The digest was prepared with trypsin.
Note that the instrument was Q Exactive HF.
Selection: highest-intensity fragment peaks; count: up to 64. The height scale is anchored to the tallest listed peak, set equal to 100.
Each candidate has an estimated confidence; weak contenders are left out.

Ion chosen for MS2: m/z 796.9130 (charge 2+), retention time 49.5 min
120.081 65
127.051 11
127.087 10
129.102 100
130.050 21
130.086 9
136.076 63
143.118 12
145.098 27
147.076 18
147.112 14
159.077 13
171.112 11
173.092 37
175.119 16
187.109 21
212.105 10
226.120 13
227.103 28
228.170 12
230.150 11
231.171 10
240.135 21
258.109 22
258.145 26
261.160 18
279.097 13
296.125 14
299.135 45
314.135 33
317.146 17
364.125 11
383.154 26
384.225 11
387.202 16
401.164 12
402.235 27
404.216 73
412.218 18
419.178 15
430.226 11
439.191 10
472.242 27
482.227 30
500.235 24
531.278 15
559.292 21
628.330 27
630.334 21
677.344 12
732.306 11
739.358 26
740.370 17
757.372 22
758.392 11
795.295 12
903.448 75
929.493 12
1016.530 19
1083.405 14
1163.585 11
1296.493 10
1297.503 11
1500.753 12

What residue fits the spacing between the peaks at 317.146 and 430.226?
The peaks are 113.080 apart, matching leucine or isoleucine (L/I) with residue mass 113.084.

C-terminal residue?
It is glutamine (Q).

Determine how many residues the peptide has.
Length: 15 residues.

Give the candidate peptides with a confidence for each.
TASGIFLPESSVKEQ
Estimated confidence: 0.99

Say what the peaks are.
y(1) (147.076); y(3) (404.216); y(6) (677.344); y(8) (903.448); y(9) (1016.530); y(10) (1163.585); b(2) (173.092); b(4) (317.146); b(5) (430.226); y(1)-NH3 (130.050); y(2)-H2O (258.109); y(11)-NH3^2+ (630.334); b(4)-H2O (299.135); b(5)-H2O (412.218); b(6)-H2O (559.292); a(2) (145.098); a(5) (402.235); int SGI-H2O (240.135); int SGI (258.145); int PES-H2O (296.125); int PES (314.135); int PESS (401.164); int PESSV (500.235); int PESSVK (628.330); F immonium (120.081)

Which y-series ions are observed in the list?
y1, y3, y6, y8, y9 and y10.